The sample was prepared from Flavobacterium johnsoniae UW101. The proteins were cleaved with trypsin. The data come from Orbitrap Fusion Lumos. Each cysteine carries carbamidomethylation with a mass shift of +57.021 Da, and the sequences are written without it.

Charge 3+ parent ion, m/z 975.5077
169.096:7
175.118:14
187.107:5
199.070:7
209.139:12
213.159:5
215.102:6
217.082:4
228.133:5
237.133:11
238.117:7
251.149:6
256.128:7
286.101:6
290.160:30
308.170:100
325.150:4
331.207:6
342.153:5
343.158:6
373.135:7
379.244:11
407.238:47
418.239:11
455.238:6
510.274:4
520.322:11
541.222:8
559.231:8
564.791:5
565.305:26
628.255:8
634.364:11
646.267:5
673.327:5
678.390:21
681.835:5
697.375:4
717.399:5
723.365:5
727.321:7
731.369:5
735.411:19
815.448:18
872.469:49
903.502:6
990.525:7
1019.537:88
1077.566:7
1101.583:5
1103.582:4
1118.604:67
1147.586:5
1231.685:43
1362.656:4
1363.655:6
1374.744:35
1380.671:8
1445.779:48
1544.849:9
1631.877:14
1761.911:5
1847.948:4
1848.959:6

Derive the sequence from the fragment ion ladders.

The uncharged mass of the precursor at m/z 975.5077 (3+) is 2923.501 Da.

y ions in order from the C-terminus, measured from water plus a proton (19.018):
y1 175.118: +156.100 = R
y? 331.207: +156.089 = a gap that fits R, or G + V (order open)
y? 418.239: +87.032 = S
y? 565.305: +147.066 = F
y? 678.390: +113.085 = L/I
y? 815.448: +137.058 = H
y? 872.469: +57.021 = G
y? 1019.537: +147.068 = F
y? 1118.604: +99.067 = V
y? 1231.685: +113.081 = L/I
y? 1374.744: +143.059 = E(+14.02)
y? 1445.779: +71.035 = A
y? 1544.849: +99.070 = V
y? 1631.877: +87.028 = S
y? 1847.948: +216.071 = a gap that fits D + T, or E + S (order open)
What remains between the final y ion and the whole peptide (MH+)? 1076.56 = an unassigned stretch

The b ladder begins at 1.007 (a proton) and is read from the N-terminus:
b? 308.170: +307.163 = an unassigned stretch
b? 407.238: +99.068 = V
b? 520.322: +113.084 = L/I
b? 634.364: +114.042 = N
b? 735.411: +101.047 = T
b? 903.502: +168.091 = a gap that fits A + P (order open)
b? 990.525: +87.023 = S
b? 1077.566: +87.041 = S
b? 1380.671: +303.105 = an unassigned stretch

These singly charged ions give only part of the sequence: {307.163}VLNT{168.091}SS{216.071}SVAE(me)LVFGHLFS{156.089}R. L stands for leucine or isoleucine, which have the same mass.

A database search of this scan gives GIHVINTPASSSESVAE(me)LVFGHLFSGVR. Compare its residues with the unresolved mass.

307.163 = GIH (calculated 307.164)
168.091 = PA (calculated 168.090)
216.071 = SE (calculated 216.075)
156.089 = GV (calculated 156.090)
Total: 2923.519 Da calculated, 2923.501 Da from the precursor.

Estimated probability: 0.90
What each peak is: 169.096: internal PA; 175.118: y1; 187.107: internal SV; 199.070: internal SE-H2O; 209.139: internal HV-CO; 213.159: internal VI; 215.102: internal AE(me); 217.082: internal SE; 228.133: internal IN; 237.133: internal HV; 238.117: internal PAS-H2O; 251.149: internal IH; 256.128: internal PAS; 290.160: b3-H2O; 308.170: b3; 331.207: y3; 342.153: internal FGH; 343.158: internal PASS; 379.244: a4; 407.238: b4; 418.239: y4; 455.238: internal FGHL; 510.274: y9++; 520.322: b5; 559.231: internal PASSSE; 565.305: y5; 634.364: b6; 678.390: y6; 681.835: b14-H2O++; 717.399: b7-H2O; 731.369: b15-H2O++; 735.411: b7; 815.448: y7; 872.469: y8; 903.502: b9; 990.525: b10; 1019.537: y9; 1077.566: b11; 1101.583: y10-NH3; 1118.604: y10; 1231.685: y11; 1362.656: b14-H2O; 1363.655: b14-H2O 13C; 1374.744: y12; 1380.671: b14; 1445.779: y13; 1544.849: y14; 1631.877: y15; 1847.948: y17; 1848.959: y17 13C